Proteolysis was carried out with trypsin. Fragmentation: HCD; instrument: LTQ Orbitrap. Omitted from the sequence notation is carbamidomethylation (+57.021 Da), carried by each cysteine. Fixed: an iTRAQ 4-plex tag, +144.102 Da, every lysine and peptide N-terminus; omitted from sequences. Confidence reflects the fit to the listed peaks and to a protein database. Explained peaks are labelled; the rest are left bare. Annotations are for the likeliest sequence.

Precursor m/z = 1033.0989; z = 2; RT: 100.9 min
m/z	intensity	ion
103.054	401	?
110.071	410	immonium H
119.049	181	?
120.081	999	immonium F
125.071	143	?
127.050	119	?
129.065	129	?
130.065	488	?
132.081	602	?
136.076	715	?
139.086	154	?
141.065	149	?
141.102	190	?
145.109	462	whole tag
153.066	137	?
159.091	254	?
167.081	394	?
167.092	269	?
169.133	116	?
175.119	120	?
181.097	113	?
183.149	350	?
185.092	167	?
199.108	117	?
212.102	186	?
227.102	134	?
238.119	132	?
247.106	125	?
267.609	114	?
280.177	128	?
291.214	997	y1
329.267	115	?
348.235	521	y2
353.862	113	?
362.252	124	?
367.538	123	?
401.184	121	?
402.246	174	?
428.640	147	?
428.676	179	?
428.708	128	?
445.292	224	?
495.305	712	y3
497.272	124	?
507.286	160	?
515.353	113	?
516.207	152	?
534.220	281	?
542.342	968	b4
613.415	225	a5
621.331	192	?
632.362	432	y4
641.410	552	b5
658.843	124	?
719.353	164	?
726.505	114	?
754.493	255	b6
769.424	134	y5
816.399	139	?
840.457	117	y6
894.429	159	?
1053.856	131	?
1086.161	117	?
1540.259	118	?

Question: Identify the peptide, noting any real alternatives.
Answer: LLGNVLVCVLAHHFGK (prob. 99%)

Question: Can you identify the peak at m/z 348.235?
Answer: m/z 348.235 = y2; the last 2 residues (GK), charge 1+.

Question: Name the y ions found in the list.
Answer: y1, y2, y3, y4, y5 and y6.

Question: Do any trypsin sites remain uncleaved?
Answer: Count: 0.

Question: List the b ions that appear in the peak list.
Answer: b4, b5 and b6.